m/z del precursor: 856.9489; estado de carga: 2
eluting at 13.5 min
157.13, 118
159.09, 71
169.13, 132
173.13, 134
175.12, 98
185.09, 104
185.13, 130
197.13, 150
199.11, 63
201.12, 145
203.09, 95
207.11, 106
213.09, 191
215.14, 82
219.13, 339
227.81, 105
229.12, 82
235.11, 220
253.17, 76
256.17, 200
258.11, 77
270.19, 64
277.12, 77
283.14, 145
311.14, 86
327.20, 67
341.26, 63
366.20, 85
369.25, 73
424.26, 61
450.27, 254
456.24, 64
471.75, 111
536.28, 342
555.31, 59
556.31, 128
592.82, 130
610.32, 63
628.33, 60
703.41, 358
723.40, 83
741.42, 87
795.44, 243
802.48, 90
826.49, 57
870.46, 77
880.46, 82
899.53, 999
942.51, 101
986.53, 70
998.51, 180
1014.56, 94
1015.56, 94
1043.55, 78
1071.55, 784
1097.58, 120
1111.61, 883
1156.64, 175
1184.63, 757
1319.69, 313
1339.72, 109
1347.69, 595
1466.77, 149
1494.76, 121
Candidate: LRPTPTEFELYFSI
P(correct): 0.99
Mods: none
Explained intensity: 41%
Assigned peaks:
219.13 y2
366.20 y3
270.19 b2
795.44 b7
942.51 b8
471.75 b8²⁺
1071.55 b9
536.28 b9²⁺
1184.63 b10
592.82 b10²⁺
1347.69 b11
1494.76 b12
201.12 y2-H2O
253.17 b2-NH3
1043.55 a9
1156.64 a10
1319.69 a11
1466.77 a12

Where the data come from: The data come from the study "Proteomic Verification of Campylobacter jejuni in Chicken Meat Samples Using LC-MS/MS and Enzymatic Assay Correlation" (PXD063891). Sample conditions: material: bacterial colonies isolated from retail chicken meat; medium: selective agar, microaerobic, 37 °C; extract: whole-cell lysate, in-gel trypsin digest. Proteins were cut into peptides with trypsin. These spectra were measured on Orbitrap Exploris 240.